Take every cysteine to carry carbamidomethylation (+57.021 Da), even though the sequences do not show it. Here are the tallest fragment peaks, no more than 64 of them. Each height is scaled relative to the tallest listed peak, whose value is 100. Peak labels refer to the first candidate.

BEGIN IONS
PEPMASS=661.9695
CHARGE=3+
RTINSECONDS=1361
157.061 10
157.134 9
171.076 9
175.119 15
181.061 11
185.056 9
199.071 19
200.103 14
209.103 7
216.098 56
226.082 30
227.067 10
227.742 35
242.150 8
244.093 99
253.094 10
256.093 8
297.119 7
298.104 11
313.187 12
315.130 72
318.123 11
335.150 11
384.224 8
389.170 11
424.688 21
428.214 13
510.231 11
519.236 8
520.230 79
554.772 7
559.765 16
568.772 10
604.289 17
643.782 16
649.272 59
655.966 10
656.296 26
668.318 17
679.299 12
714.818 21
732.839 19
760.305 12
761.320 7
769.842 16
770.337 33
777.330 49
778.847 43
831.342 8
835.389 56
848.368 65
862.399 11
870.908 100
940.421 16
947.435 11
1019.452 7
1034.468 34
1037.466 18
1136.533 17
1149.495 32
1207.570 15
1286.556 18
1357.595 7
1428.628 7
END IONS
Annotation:
  175.119 y1
  200.103 internal QA
  209.103 internal AH
  216.098 a2
  226.082 b2-H2O
  227.067 b2-NH3
  242.150 internal IQ
  244.093 b2
  253.094 internal HD
  297.119 b3-H2O
  298.104 b3-NH3
  313.187 internal AIQ
  315.130 b3
  318.123 y2-NH3
  335.150 y2
  384.224 internal AIQA
  389.170 y6++
  424.688 y7++
  428.214 b4
  510.231 b10-H2O++
  519.236 b10++
  520.230 y4
  559.765 b11-H2O++
  568.772 b11++
  604.289 b12++
  643.782 y11++
  649.272 y5
  655.966 p-H2O+++
  656.296 p-NH3+++
  668.318 b13++
  679.299 y12++
  714.818 y13++
  732.839 b14++
  760.305 y6-NH3
  769.842 y14-H2O++
  770.337 y14-NH3++
  777.330 y6
  778.847 y14++
  831.342 y7-NH3
  848.368 y7
  862.399 y16-NH3++
  870.908 y16++
  947.435 y8
  1019.452 b10-H2O
  1034.468 y9
  1037.466 b10
  1136.533 b11
  1149.495 y10
  1207.570 b12
  1286.556 y11
  1357.595 y12
  1428.628 y13
Possible sequences: {"NEAIQAAHDSVAQEGQCR": "99%"}
Mods: only the fixed ones | Chemical formula: C78H126N28O31S | Theoretical neutral mass: 1982.8865 Da | Precursor mass error: +0.1 ppm | Share of listed intensity explained: 87% | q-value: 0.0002

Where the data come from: Digestion was done with trypsin. Fragmentation: HCD.